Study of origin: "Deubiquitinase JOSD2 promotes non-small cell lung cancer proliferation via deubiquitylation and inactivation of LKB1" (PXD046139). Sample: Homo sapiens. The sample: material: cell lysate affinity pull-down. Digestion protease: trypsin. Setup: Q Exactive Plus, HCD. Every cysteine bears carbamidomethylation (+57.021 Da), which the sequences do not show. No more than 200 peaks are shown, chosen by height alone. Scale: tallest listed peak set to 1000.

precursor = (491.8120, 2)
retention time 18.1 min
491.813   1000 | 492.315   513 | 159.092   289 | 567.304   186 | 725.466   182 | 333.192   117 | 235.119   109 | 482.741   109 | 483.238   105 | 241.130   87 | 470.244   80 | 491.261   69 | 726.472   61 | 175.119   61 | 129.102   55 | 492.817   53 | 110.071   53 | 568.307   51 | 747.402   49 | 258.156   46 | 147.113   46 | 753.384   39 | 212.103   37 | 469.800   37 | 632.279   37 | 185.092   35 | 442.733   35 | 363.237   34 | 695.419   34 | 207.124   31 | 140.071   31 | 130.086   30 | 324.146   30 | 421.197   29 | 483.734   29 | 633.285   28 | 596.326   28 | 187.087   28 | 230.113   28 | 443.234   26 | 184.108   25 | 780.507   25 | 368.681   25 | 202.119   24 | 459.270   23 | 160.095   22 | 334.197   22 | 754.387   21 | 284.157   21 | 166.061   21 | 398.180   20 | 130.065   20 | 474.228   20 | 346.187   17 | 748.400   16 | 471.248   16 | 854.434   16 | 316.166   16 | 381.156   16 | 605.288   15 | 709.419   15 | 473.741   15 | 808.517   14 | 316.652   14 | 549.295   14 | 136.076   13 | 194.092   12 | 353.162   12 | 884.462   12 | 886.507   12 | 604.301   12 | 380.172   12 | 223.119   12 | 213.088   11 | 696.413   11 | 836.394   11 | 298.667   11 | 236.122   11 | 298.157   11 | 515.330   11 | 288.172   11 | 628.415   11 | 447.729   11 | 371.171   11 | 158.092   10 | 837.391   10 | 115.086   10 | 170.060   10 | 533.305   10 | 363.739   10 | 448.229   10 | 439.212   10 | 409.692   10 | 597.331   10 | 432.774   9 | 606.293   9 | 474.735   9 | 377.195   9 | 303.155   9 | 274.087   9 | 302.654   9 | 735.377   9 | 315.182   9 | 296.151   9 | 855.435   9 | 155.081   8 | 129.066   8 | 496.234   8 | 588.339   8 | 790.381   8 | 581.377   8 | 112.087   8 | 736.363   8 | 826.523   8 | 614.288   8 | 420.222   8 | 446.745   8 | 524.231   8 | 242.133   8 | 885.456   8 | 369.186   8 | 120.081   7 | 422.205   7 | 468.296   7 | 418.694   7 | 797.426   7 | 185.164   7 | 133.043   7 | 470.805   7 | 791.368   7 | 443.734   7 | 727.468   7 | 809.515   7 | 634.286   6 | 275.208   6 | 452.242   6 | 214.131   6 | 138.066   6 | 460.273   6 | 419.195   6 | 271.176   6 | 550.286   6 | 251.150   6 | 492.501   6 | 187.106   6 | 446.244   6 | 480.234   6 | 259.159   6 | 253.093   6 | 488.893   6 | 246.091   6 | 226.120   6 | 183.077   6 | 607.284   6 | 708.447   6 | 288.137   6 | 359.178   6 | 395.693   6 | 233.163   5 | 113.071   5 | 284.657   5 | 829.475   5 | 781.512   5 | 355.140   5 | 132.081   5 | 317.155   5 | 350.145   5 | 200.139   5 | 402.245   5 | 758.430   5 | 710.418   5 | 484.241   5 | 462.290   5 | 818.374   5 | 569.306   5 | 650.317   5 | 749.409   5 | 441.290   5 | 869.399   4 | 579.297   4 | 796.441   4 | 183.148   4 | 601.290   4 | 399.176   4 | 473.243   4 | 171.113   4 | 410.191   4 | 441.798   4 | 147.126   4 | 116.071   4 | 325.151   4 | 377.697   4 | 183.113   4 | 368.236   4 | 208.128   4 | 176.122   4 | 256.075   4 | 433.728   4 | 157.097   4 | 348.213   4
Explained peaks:
491.813,parent^2+
492.315,parent^2+ M+1
725.466,y_6
241.130,b_2-NH3
726.472,y_6 M+1
175.119,y_1
492.817,parent^2+ M+2
258.156,b_2
363.237,y_6^2+
695.419,b_6
515.330,y_4
628.415,y_5
158.092,y_1-NH3
363.739,y_6^2+ M+1
432.774,y_7-NH3^2+
581.377,b_5
112.087,Imm-R-NH3
242.133,b_2-NH3 M+1
468.296,b_4
271.176,y_2-NH3
259.159,b_2 M+1
708.447,y_6-NH3
402.245,y_3
441.290,y_7^2+
176.122,y_1 M+1
348.213,b_6^2+
Likeliest peptide: TRPLLNIR (prob. 0.99)
Mods: none | Chemical formula: C43H79N15O11 | Calculated monoisotopic mass: 981.6083 Da | Precursor mass error: +1.1 ppm | Intensity explained: 41% | Backbone bonds with an ion: 7 of 7 | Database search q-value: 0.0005 | Observed mass: 981.609 Da